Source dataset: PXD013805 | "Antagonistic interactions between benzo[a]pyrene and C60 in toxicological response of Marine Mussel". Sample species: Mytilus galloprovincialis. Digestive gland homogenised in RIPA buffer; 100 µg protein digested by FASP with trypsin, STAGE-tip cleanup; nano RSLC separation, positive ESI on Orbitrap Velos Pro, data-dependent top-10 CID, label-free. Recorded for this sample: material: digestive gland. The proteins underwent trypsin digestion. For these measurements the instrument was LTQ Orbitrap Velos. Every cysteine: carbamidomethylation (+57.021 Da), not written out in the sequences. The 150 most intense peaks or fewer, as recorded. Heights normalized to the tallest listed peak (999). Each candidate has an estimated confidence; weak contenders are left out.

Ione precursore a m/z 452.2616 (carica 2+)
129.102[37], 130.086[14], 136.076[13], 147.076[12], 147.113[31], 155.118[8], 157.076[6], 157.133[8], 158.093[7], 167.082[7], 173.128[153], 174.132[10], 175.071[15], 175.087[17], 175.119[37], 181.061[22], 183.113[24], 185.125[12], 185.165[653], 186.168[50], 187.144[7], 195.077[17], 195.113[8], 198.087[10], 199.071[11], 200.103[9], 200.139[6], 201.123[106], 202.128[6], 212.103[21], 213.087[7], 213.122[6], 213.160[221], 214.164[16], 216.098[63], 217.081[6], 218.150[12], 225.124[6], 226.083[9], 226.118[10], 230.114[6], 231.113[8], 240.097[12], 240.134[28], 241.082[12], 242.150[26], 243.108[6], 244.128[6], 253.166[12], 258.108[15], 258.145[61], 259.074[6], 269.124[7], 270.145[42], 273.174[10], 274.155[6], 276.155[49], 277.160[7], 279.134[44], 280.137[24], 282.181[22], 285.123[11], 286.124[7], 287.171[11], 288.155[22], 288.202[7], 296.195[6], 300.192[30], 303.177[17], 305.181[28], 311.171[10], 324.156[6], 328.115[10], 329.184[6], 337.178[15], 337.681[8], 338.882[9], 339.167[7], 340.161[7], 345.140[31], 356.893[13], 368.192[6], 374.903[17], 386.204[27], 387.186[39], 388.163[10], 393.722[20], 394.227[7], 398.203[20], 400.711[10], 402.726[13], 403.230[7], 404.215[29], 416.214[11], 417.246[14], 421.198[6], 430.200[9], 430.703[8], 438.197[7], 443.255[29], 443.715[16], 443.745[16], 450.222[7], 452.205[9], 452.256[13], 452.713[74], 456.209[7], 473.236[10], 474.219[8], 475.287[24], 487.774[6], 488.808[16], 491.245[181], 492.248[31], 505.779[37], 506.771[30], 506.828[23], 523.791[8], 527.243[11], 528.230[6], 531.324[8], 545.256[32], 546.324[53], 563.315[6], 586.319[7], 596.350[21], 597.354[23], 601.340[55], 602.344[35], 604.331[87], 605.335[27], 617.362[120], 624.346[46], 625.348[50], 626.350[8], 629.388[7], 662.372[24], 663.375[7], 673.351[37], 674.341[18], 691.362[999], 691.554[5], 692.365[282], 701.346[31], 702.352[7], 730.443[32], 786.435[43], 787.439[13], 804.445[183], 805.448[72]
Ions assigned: 147.113 [y1] | 276.155 [y2] | 404.215 [y3] | 491.245 [y4] | 604.331 [y5] | 691.362 [y6] | 804.445 [y7] | 402.726 [y7++] | 213.160 [b2] | 300.192 [b3] | 129.102 [y1-H2O] | 130.086 [y1-NH3] | 258.145 [y2-H2O] | 386.204 [y3-H2O] | 387.186 [y3-NH3] | 473.236 [y4-H2O] | 474.219 [y4-NH3] | 586.319 [y5-H2O] | 673.351 [y6-H2O] | 674.341 [y6-NH3] | 337.178 [y6-H2O++] | 786.435 [y7-H2O] | 393.722 [y7-H2O++] | 282.181 [b3-H2O] | 185.165 [a2] | 443.255 [prec-H2O++] | 443.745 [prec-NH3++] | 173.128 [LS-CO internal] | 183.113 [LS-H2O internal] | 198.087 [SQ-H2O internal] | 201.123 [LS internal] | 216.098 [SQ internal] | 230.114 [QE-CO internal] | 240.097 [QE-H2O internal] | 258.108 [QE internal] | 270.145 [SLS-H2O internal] | 288.155 [SLS internal] | 311.171 [LSQ-H2O internal] | 329.184 [LSQ internal] | 345.140 [SQE internal] | 416.214 [SLSQ internal] | 174.132 [LS-CO internal M+1] | 186.168 [a2 M+1] | 202.128 [LS internal M+1] | 214.164 [b2 M+1] | 277.160 [y2 M+1] | 337.681 [y6-H2O++ M+1] | 394.227 [y7-H2O++ M+1] | 403.230 [y7++ M+1] | 492.248 [y4 M+1] | 605.335 [y5 M+1] | 692.365 [y6 M+1] | 787.439 [y7-H2O M+1] | 805.448 [y7 M+1]
Call: VLSLSQEK [very high, 99%]
PTMs: none | Monoisotopic mass: 902.5073 Da | Precursor error: +1.5 ppm | Backbone bonds with an ion: 7 of 7 | Protein: Aminopeptidase (MGAL_10B019629, A0A8B6D196) | Position in protein: 545-552 | Stretches of unproven order: none